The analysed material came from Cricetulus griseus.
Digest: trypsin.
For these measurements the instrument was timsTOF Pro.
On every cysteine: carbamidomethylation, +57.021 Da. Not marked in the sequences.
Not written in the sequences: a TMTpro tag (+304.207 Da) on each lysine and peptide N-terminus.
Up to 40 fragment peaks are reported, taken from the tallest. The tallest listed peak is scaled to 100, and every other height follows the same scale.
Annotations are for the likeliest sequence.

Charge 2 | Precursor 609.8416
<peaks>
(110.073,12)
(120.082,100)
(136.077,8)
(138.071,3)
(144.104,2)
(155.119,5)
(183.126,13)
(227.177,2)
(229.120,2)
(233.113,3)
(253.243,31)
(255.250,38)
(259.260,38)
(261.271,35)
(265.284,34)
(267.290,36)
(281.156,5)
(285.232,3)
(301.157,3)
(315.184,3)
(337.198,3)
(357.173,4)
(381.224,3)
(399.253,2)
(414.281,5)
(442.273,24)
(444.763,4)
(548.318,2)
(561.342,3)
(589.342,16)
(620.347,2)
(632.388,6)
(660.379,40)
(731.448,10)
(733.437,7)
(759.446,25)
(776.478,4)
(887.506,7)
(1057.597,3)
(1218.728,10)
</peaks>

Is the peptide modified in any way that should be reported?
No, none to report.

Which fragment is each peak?
233.11 → y2
442.27 → b1
589.34 → b2
660.38 → b3
759.45 → b4
887.51 → b5
414.28 → a1
561.34 → a2
632.39 → a3
731.45 → a4
110.07 → immonium H
120.08 → immonium F

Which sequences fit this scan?
HFAVQVVD
Match probability: 99%

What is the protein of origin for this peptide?
Importin-4 isoform X1 (Ipo4, A0A9J7HGI5), residues 331 to 338; the same sequence is also encoded elsewhere (other genes: 1).